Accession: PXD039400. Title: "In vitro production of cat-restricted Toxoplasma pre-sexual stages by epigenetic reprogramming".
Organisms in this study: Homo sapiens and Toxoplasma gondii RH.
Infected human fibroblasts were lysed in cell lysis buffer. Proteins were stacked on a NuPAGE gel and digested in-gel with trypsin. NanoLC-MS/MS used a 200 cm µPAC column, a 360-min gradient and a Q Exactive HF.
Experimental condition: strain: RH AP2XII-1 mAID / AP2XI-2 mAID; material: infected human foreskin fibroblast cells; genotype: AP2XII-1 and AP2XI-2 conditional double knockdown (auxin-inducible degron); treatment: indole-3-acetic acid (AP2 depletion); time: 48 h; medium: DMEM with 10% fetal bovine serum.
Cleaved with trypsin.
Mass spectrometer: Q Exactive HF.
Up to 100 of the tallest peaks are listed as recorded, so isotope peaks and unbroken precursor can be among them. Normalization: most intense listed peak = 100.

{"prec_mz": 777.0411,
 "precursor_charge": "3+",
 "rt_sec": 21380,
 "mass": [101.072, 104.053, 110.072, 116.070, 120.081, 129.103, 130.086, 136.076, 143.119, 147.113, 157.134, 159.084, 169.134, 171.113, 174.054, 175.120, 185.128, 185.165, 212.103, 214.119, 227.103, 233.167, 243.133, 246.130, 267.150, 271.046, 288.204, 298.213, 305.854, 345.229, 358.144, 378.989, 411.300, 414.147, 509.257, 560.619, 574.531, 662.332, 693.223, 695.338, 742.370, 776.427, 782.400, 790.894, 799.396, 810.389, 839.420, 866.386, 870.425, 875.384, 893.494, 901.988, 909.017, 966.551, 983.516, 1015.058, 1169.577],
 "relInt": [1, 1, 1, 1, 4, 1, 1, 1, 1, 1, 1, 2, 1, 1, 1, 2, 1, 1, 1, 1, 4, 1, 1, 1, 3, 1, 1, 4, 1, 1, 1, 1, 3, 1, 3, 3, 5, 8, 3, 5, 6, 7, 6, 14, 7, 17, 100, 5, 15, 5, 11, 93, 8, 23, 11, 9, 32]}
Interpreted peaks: 101.072 imm. Q; 104.053 imm. M; 110.072 imm. H; 120.081 imm. F; 157.134 int(LA-CO); 175.120 y(1); 185.128 int(LA); 227.103 int(PE); 267.150 a(2); 288.204 y(2); 358.144 int(PEM); 662.332 y(5); 742.370 y(11)^2+; 782.400 int(PWQWLA); 790.894 y(12)^2+; 799.396 y(6); 839.420 y(13)^2+; 870.425 y(7); 983.516 y(8)
Putative peptide: FFPEMPPWQWLAHMENLR
Probability: 99%
Chemical formula: C111H153N27O25S2
Calculated mass: 2328.0972 Da
Bonds covered: 9 of 17
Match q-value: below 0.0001
Precursor neutral mass: 2328.101 Da
Residues whose order the peaks leave open: F1-M5, W8-W10, M14-N16